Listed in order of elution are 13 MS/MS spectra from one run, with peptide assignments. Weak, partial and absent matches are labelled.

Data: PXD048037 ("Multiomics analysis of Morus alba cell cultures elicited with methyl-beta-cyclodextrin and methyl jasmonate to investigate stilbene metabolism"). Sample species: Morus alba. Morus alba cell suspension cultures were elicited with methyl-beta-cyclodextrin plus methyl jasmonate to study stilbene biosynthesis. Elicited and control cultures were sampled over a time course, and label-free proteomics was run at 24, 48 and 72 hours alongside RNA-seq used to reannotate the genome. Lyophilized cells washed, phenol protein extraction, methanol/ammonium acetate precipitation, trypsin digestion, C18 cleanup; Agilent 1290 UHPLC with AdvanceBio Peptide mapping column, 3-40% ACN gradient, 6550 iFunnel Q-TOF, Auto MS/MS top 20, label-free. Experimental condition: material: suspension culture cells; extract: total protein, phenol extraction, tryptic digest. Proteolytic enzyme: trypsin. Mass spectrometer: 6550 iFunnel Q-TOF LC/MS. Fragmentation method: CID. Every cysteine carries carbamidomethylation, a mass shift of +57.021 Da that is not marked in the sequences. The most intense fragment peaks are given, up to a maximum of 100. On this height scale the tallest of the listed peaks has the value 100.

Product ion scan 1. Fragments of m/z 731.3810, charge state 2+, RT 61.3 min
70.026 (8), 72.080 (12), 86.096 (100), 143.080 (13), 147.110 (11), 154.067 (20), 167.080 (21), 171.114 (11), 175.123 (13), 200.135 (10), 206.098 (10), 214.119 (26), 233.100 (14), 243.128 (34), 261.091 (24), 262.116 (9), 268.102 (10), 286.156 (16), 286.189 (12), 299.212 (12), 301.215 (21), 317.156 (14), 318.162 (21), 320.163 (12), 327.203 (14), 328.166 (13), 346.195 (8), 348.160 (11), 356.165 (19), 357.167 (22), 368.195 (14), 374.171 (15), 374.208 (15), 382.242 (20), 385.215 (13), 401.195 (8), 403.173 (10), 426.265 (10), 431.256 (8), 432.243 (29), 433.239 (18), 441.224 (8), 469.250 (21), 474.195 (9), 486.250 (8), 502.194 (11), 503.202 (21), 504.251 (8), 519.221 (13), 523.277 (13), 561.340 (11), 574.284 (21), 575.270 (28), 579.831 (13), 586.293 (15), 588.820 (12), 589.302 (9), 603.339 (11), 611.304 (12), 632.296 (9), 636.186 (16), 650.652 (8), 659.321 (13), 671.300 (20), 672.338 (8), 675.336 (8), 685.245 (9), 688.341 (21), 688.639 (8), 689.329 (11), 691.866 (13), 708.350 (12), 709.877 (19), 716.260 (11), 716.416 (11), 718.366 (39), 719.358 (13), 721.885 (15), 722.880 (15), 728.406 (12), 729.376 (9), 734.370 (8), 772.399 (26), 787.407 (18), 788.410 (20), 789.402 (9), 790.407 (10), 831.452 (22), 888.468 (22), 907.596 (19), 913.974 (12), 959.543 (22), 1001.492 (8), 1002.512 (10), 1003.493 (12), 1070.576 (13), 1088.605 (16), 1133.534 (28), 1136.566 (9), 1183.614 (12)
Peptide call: EMIESGVIK(carb)LGDK
Confidence: 70%
Fragment annotation: imm V 72.080 | imm L/I 86.096 | y1 147.110 | a2 233.100 | b2 261.091 | b3-H2O 356.165 | b3 374.171 | y4 432.243 | b4 503.202 | y5 603.339 | y6 716.416 | precursor-NH3^2 722.880 | y9 959.543 | y10-H2O 1070.576 | y10 1088.605 | b11-NH3 1183.614

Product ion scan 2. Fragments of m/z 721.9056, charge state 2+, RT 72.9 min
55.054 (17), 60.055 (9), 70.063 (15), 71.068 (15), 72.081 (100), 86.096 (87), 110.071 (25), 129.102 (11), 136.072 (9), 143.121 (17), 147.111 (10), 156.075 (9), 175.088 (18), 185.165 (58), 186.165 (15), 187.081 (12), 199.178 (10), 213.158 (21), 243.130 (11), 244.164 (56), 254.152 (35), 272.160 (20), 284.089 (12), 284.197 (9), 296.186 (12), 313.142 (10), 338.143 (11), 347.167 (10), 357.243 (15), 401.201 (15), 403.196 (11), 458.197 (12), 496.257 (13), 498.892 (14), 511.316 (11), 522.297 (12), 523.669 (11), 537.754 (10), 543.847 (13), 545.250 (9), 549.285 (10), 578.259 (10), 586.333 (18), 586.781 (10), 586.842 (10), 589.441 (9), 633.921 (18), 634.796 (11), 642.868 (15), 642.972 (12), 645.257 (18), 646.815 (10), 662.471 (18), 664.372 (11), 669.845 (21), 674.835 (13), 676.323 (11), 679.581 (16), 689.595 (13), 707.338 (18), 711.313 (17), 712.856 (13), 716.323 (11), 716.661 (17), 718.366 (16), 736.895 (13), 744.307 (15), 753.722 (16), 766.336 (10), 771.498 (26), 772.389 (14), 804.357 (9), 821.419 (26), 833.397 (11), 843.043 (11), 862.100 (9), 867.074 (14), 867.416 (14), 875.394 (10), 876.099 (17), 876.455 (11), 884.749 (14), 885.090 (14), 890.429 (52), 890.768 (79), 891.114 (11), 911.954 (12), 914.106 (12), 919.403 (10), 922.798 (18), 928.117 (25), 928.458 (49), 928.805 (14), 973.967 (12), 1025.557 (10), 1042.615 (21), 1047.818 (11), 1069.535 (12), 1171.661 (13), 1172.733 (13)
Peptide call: ASLEN(deam)GVLTVTIPK
Confidence: 95%
Fragment annotation: imm P 70.063 | imm V 72.081 | imm L/I 86.096 | y1-H2O 129.102 | y1 147.111 | y2 244.164 | b3-H2O 254.152 | b3 272.160 | y3 357.243 | b4 401.201 | y11^2 586.333 | y12^2 642.868 | y7 771.498 | y10 1042.615 | b11-NH3 1069.535 | y11 1171.661

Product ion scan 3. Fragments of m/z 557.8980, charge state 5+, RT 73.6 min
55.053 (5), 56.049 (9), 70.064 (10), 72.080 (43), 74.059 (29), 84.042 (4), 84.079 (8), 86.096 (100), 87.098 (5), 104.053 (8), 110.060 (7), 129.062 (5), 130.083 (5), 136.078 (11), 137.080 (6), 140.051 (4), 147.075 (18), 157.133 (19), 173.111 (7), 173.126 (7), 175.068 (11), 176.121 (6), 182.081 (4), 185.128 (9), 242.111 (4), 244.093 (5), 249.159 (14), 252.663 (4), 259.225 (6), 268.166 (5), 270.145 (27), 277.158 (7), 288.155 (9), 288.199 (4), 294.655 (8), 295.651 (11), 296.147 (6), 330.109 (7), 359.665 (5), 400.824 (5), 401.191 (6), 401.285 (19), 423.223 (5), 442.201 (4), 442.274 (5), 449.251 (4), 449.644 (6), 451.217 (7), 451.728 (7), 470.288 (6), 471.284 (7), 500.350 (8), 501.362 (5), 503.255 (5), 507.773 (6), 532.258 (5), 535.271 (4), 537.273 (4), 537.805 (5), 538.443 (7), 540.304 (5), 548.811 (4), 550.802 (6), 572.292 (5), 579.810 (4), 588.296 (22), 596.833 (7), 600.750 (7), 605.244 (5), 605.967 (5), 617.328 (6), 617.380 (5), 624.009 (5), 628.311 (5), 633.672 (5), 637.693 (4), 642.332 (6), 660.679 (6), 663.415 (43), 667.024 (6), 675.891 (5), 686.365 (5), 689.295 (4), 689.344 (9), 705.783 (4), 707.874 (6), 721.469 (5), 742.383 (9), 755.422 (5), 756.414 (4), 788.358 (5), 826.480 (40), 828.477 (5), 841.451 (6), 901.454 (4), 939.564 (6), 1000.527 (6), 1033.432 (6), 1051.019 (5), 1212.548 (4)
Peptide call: ALN(deam)DHHVLLEGTLLKPNMVTPGSEAK
Confidence: 55%
Fragment annotation: imm P 70.064 | imm V 72.080 | y1^2 74.059 | imm L/I 86.096 | imm L/I 13C 87.098 | imm M 104.053 | a2 157.133 | b2 185.128 | PGS internal 242.111 | y6^2 294.655 | y9-H2O^2 451.217 | b9^2 507.773 | b10^2 572.292 | y6 588.296 | b12-H2O^2 642.332 | y13^2 686.365 | b6 689.295 | y7 689.344 | b13^2 707.874 | b7 788.358 | b8 901.454

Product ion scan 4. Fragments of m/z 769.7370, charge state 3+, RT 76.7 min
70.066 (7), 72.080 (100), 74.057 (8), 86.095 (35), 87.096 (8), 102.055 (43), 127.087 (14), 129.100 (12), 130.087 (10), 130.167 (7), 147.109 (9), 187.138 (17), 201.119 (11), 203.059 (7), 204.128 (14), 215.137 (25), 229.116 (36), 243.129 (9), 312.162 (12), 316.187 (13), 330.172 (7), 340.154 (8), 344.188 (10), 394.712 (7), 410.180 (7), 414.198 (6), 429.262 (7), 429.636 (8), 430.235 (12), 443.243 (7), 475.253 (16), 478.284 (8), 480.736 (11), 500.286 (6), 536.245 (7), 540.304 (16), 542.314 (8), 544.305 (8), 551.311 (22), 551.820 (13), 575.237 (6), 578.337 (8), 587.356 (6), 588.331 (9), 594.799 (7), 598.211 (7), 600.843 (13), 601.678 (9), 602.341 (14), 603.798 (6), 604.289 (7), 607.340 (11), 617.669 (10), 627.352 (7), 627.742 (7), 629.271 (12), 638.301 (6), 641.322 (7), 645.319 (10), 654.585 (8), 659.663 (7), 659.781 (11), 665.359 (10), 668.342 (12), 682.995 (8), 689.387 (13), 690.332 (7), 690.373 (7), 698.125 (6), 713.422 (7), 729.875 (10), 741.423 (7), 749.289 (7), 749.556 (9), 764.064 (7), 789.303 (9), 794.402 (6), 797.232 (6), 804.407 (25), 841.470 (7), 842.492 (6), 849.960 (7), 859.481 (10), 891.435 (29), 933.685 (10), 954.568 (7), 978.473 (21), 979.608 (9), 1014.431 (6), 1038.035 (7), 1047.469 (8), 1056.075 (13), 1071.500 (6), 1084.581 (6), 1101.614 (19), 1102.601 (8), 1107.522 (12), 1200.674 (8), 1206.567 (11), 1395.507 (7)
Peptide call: TLTGK(carb)TITLEVESSDTIDNVK
Confidence: 85%
Fragment annotation: imm V 72.080 | imm L/I 86.095 | imm E 102.055 | y1-H2O 129.100 | y1-NH3 130.087 | b2 215.137 | EV internal 229.116 | b3 316.187 | y4 475.253 | b9-NH3^2 478.284 | y9-H2O^2 480.736 | b10-H2O^2 542.314 | b5 544.305 | b10^2 551.311 | y5 588.331 | y11-H2O^2 594.799 | b11^2 600.843 | y11^2 603.798 | b6-H2O 627.352 | b12^2 665.359 | y6 689.387 | b7-NH3 741.423 | precursor-NH3^3 764.064 | y7 804.407 | b8-H2O 841.470 | b8 859.481 | y8 891.435 | b9-H2O 954.568 | y9 978.473 | y19-H2O^2 1038.035 | b10-NH3 1084.581 | b10 1101.614 | y10 1107.522 | b11 1200.674 | y11 1206.567

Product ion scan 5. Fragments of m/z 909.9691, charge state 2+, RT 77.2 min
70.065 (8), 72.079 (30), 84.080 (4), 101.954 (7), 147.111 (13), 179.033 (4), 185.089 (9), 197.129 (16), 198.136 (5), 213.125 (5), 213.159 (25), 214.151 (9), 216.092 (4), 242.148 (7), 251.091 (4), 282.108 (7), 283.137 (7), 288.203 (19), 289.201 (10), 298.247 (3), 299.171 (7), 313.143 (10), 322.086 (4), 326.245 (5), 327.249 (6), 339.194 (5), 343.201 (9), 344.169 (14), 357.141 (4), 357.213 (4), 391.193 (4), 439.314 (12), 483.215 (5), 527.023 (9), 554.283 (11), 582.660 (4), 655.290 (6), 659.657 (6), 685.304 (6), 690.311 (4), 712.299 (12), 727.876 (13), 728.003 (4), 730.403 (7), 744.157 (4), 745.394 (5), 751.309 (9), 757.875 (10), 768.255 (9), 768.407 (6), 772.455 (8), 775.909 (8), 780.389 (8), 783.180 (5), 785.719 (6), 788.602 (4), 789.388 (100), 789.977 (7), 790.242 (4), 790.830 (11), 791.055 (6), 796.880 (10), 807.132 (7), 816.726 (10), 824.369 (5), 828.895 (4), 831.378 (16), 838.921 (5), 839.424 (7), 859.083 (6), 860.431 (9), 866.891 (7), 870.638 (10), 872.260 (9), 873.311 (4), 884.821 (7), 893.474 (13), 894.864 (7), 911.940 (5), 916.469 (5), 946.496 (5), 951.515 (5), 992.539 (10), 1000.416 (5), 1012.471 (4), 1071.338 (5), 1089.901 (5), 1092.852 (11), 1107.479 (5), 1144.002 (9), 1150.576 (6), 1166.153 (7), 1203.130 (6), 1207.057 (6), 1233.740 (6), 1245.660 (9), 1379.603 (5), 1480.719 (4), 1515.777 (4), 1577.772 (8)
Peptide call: AAVPSGAS(fo)TGVYEALELR
Confidence: 25%
Next best: AAVPSGAST(fo)GVYEALELR (10%)
Fragment annotation for the first candidate: imm P 70.065 | imm V 72.079 | a3 214.151 | b3 242.148 | y2 288.203 | b7 554.283 | y6 730.403 | y15-H2O^2 780.389 | y15^2 789.388 | y16^2 838.921 | y16^2 13C 839.424 | y7 893.474 | y8 992.539 | y14 1480.719 | y15 1577.772

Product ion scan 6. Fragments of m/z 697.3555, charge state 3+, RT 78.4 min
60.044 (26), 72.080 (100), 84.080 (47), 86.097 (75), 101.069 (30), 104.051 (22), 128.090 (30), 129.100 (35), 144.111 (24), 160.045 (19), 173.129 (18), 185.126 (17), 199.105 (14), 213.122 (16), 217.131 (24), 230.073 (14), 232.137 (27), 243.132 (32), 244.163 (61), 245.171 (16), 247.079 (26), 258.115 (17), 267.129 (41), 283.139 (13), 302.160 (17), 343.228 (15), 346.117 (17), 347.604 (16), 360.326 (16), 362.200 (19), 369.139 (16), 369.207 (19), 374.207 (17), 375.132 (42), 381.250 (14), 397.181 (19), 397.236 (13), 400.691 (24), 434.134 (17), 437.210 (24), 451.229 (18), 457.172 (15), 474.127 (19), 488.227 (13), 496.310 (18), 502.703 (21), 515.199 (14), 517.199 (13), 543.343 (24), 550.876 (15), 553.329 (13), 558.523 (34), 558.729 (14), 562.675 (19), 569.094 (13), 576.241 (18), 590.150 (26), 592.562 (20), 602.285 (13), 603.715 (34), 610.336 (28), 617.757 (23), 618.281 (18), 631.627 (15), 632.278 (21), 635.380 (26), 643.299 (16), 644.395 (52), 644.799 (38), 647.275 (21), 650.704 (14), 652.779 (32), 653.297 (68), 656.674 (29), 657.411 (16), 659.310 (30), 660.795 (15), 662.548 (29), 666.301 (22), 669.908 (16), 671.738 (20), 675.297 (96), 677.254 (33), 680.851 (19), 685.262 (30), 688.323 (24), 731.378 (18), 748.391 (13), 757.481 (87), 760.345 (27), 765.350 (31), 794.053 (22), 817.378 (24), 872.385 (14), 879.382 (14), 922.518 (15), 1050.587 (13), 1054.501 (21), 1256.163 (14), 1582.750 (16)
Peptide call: MDQIK(carb)ASMDNGVLTVTVPK
Confidence: 90%
Fragment annotation: imm S 60.044 | imm V 72.080 | imm K-NH3 84.080 | imm L/I 86.097 | imm Q 101.069 | imm M 104.051 | y1-H2O 129.100 | y2 244.163 | b2 247.079 | y3 343.228 | b3 375.132 | b7-NH3^2 400.691 | b4 488.227 | y5 543.343 | b11^2 617.757 | y6 644.395 | b5 659.310 | y13^2 680.851 | y7 757.481 | b14-H2O^2 765.350 | b7 817.378 | y17^2 922.518

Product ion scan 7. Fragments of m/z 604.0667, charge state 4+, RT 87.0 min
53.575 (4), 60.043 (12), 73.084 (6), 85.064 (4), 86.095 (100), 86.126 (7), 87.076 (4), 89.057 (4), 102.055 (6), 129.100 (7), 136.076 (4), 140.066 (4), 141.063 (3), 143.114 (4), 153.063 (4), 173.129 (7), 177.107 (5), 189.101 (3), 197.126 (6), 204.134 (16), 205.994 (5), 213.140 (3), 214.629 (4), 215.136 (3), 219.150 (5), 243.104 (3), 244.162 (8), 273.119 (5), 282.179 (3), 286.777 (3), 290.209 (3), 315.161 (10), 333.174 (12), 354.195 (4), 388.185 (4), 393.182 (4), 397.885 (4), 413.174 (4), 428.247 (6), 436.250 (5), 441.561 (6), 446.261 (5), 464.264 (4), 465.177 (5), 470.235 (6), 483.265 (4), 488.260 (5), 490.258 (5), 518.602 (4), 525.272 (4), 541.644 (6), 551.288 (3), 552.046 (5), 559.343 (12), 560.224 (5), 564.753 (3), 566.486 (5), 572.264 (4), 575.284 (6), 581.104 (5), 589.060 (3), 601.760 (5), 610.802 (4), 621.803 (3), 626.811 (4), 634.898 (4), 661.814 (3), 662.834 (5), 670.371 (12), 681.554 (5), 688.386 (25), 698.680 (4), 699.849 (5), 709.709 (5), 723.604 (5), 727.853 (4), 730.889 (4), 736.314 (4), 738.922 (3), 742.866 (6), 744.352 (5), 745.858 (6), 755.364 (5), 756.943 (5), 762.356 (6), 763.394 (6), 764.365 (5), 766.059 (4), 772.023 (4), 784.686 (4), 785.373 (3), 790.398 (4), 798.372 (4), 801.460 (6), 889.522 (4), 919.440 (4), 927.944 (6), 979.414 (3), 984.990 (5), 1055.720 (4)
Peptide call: (carb)-VGLADKMSHISTGGGASLELLEGK
Confidence: 15%
Next best: VGLADK(carb)MSHISTGGGASLELLEGK (15%)
Fragment annotation for the first candidate: imm S 60.043 | imm L/I 86.095 | imm E 102.055 | y1-H2O 129.100 | y2 204.134 | y4-H2O^2 214.629 | TGGG internal 273.119 | y3-H2O 315.161 | y3 333.174 | y4-H2O 428.247 | y8-NH3^2 436.250 | y4 446.261 | y5 559.343 | y6-H2O 670.371 | y6 688.386 | b15^2 727.853 | b17-NH3^2 798.372 | y7 801.460 | b19-NH3^2 919.440 | b19^2 927.944

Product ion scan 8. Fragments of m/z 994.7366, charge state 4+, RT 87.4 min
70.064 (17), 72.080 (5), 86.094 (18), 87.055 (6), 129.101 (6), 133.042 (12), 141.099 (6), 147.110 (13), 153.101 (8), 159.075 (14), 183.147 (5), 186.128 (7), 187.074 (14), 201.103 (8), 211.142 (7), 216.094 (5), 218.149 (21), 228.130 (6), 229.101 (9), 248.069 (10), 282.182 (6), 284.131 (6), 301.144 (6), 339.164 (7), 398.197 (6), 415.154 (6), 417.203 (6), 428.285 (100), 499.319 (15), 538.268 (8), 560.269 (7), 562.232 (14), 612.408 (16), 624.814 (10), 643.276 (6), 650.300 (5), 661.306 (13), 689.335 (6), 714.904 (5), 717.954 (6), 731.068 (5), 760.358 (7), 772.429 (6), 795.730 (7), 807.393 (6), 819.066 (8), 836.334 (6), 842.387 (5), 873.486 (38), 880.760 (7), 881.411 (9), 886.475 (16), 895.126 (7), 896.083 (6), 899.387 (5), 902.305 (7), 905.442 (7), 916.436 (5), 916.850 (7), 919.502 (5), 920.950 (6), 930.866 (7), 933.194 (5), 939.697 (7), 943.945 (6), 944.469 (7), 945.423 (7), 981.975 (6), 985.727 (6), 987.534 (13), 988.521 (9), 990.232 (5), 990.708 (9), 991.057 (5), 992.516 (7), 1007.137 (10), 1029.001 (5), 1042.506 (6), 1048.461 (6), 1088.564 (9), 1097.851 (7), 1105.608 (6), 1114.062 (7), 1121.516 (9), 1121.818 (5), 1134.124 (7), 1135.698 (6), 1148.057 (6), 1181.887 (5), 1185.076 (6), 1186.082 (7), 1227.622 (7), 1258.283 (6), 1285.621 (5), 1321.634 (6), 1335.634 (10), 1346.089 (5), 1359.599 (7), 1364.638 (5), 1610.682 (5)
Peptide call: DAPMFVVGVN(deam)EHEYKPELNVVSNASCTTNCLAPLAK
Confidence: 35%
Next best: DAPMFVVGVNEHEYKPELN(deam)VVSNASCTTNCLAPLAK (20%); DAPMFVVGVNEHEYKPELNVVSNASCTTNCLAPLAK selected as M+1 (20%)
Fragment annotation for the first candidate: imm P 70.064 | imm V 72.080 | imm L/I 86.094 | imm N 87.055 | y1-H2O 129.101 | imm C(cam) 133.042 | a2 159.075 | b2 187.074 | y2 218.149 | LAP internal 282.182 | y4 428.285 | y5 499.319 | b5 562.232 | y6 612.408 | y11^2 624.814 | b6 661.306 | b7 760.358 | y7 772.429 | y8 886.475 | y9 987.534 | precursor-H2O^4 990.232 | b18^2 1029.001 | y10 1088.564 | b21^2 1185.076 | b23^2 1285.621 | y12 1335.634 | b25^2 1364.638

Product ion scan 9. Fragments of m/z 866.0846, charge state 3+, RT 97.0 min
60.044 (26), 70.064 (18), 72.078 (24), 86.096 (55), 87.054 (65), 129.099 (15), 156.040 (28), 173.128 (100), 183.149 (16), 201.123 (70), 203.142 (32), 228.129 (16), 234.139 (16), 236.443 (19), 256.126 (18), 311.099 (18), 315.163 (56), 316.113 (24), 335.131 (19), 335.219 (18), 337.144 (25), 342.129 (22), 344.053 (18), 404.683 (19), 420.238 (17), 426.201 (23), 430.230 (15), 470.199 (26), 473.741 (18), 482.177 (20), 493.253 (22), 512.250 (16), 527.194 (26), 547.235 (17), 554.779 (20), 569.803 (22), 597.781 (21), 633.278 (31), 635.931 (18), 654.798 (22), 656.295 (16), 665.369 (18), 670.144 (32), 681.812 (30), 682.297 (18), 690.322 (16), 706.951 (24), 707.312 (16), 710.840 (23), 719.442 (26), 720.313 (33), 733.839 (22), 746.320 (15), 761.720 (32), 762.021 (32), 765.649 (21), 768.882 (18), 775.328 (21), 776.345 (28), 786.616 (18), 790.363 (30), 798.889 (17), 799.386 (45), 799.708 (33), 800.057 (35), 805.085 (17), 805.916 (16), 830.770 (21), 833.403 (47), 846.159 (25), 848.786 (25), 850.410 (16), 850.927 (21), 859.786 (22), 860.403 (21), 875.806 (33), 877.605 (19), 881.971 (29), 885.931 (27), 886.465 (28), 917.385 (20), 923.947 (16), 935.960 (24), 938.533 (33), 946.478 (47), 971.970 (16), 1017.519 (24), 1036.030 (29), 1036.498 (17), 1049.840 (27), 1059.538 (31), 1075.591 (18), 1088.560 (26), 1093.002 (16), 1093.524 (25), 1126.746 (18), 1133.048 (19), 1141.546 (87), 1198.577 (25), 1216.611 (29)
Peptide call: unassigned

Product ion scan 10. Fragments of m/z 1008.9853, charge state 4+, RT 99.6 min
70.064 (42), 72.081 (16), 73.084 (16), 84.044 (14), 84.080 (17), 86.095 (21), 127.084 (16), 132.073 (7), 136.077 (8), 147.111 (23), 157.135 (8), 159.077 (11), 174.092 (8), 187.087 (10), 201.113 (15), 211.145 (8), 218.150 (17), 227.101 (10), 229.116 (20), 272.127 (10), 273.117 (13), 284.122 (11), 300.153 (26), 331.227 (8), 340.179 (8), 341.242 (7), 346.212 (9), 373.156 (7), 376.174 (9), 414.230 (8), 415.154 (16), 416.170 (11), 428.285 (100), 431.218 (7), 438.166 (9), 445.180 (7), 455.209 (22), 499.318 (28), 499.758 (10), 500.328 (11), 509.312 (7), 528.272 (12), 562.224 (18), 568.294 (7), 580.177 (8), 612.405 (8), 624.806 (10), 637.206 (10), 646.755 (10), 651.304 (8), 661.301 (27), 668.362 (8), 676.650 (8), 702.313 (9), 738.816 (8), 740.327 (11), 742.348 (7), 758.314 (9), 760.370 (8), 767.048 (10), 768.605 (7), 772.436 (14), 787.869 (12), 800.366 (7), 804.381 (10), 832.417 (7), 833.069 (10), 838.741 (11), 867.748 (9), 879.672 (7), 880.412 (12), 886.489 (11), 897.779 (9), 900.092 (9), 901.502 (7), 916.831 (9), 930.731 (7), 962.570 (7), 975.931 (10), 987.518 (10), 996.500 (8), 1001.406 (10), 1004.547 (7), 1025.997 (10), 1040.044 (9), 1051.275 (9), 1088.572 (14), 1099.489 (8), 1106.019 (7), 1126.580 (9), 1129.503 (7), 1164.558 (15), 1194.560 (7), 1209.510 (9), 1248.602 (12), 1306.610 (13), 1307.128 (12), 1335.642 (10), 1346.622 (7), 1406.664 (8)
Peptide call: DAPMFVVGVNEHEYK(carb)PELDIVSNASCTTNCLAPLAK
Confidence: 85%
Fragment annotation: imm P 70.064 | imm V 72.081 | imm E-H2O 84.044 | imm K-NH3 84.080 | imm L/I 86.095 | imm Y 136.077 | y1 147.111 | a2 159.077 | PL internal 211.145 | y2 218.150 | PE internal 227.101 | LD internal 229.116 | SNA internal 273.117 | b3 284.122 | y3 331.227 | FVV internal 346.212 | IVSN internal 414.230 | y4 428.285 | PELD internal 455.209 | y5 499.318 | b5 562.224 | PELDI internal 568.294 | y6 612.405 | y11^2 624.806 | b6 661.301 | b7-H2O 742.348 | b7 760.370 | y7 772.436 | y15^2 804.381 | b15^2 880.412 | y8 886.489 | b24^3 900.092 | y9 987.518 | y10 1088.572 | y11 1248.602 | y35^3 1306.610 | y12 1335.642 | y13 1406.664

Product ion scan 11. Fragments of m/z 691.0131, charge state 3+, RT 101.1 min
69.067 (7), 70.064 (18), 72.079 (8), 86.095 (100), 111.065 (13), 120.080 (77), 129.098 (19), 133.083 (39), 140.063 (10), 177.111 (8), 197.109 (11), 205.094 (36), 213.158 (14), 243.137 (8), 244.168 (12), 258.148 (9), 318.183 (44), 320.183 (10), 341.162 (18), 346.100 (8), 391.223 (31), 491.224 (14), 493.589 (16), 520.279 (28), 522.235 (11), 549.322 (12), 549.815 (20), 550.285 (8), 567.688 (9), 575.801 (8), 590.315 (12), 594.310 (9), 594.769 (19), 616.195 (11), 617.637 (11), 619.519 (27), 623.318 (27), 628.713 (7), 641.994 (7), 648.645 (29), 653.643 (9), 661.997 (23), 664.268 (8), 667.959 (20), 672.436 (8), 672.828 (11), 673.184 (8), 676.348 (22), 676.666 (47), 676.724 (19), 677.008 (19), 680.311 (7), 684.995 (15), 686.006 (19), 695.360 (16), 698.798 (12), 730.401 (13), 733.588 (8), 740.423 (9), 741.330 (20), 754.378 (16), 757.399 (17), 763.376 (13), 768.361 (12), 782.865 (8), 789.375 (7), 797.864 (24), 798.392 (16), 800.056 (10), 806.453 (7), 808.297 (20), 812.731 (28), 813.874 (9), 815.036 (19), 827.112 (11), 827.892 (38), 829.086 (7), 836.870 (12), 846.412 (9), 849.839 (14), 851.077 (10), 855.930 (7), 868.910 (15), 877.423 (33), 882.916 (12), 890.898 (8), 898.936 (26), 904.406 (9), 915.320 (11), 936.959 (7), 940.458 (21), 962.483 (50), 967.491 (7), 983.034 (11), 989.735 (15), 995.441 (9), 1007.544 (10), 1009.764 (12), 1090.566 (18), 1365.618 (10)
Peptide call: no reliable match

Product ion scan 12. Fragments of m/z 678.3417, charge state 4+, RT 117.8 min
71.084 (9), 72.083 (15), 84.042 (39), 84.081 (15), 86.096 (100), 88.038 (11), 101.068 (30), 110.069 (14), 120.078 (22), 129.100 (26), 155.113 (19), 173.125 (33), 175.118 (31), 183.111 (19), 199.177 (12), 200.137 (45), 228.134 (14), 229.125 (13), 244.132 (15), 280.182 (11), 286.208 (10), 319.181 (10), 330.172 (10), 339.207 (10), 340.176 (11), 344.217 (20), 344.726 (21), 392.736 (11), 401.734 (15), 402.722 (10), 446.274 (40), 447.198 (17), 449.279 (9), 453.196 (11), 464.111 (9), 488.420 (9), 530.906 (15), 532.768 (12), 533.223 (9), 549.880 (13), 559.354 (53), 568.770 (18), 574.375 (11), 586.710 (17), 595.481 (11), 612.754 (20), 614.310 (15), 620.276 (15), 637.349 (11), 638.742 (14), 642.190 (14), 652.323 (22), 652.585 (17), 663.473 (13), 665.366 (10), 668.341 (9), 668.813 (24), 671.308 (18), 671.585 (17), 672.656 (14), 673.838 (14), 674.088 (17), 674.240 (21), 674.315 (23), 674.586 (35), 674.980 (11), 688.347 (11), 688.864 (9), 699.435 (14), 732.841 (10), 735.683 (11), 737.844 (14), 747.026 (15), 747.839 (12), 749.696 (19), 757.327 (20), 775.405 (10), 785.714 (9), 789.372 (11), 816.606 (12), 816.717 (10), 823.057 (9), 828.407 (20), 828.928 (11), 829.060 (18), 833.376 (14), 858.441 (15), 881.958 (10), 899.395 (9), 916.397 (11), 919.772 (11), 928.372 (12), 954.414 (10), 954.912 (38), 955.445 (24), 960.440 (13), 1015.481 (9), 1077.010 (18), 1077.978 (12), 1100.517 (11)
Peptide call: unassigned

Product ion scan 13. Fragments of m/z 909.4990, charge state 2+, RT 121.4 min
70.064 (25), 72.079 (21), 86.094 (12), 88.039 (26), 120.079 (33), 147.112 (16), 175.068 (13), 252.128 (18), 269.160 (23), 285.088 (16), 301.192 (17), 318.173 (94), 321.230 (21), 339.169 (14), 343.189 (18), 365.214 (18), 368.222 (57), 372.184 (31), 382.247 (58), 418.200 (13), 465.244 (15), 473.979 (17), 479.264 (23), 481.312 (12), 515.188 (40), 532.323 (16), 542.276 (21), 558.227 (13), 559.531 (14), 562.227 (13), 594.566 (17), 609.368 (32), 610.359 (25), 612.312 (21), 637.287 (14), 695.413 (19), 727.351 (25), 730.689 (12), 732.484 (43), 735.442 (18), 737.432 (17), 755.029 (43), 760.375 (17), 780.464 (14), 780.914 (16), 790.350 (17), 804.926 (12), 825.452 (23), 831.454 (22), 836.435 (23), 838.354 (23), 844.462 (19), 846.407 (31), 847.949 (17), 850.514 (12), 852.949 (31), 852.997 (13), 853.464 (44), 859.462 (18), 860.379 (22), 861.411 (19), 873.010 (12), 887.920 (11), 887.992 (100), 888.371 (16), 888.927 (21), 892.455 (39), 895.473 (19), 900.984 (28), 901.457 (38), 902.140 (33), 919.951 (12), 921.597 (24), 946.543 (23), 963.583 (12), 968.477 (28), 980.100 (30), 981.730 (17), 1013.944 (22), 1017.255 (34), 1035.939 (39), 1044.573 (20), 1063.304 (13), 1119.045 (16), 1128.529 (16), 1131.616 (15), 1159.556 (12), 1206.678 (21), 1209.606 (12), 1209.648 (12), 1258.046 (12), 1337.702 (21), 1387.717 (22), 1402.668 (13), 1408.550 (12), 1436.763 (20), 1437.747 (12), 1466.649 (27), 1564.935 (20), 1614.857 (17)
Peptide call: (carb)-IPKVQQLLQDFFNGK
Confidence: 80%
Fragment annotation: imm P 70.064 | imm V 72.079 | imm L/I 86.094 | imm D 88.039 | imm F 120.079 | y1 147.112 | y3 318.173 | b3-NH3 365.214 | b3 382.247 | y4 465.244 | b4 481.312 | b5 609.368 | y5 612.312 | y6 727.351 | b6 737.432 | y14^2 831.454 | b14^2 836.435 | b7 850.514 | precursor-NH3^2 900.984 | b8 963.583 | y8 968.477 | b10 1206.678 | y10 1209.606 | y11 1337.702 | y12 1436.763 | b13 1614.857